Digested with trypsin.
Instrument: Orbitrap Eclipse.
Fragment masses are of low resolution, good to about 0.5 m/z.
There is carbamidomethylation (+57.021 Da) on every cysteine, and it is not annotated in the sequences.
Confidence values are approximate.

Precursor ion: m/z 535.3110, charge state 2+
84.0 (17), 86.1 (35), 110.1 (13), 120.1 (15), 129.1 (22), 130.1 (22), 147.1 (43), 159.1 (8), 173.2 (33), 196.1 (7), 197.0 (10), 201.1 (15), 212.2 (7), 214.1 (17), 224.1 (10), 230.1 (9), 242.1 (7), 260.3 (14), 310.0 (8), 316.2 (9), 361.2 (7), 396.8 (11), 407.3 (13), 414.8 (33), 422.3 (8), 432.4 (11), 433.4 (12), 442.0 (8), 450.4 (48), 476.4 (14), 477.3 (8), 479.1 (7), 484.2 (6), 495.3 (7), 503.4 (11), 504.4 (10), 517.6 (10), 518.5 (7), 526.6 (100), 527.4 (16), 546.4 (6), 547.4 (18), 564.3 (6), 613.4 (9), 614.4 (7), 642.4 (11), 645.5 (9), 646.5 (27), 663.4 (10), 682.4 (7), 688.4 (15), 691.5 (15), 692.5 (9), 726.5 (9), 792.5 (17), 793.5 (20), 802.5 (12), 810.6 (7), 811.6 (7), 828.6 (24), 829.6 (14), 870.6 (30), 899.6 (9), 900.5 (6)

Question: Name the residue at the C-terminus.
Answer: Residue: lysine (K).

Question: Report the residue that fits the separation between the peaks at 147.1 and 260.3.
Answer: Subtraction gives 113.2, which matches the residue mass of leucine or isoleucine (L/I) (113.1).

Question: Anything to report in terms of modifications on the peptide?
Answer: No modifications to list.

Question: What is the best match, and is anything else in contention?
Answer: QLHNAVFIK [0.99]

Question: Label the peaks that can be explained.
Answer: 86.1 [immonium L/I] | 110.1 [immonium H] | 120.1 [immonium F] | 129.1 [y(1)-H2O] | 130.1 [y(1)-NH3] | 147.1 [y(1)] | 214.1 [a(2)] | 224.1 [b(2)-H2O] | 242.1 [b(2)] | 260.3 [y(2)] | 361.2 [b(3)-H2O] | 407.3 [y(3)] | 414.8 [y(7)^2+] | 476.4 [b(4)-NH3] | 526.6 [precursor-H2O^2+] | 546.4 [b(5)-H2O] | 547.4 [b(5)-NH3] | 564.3 [b(5)] | 645.5 [b(6)-H2O] | 646.5 [b(6)-NH3] | 663.4 [b(6)] | 691.5 [y(6)] | 692.5 [y(6) isotope] | 792.5 [b(7)-H2O] | 793.5 [b(7)-NH3] | 828.6 [y(7)] | 829.6 [y(7) isotope]

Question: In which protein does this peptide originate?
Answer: Ribosomal protein RPL7 (RPL7, A0A125YUF7), residues 120 to 128.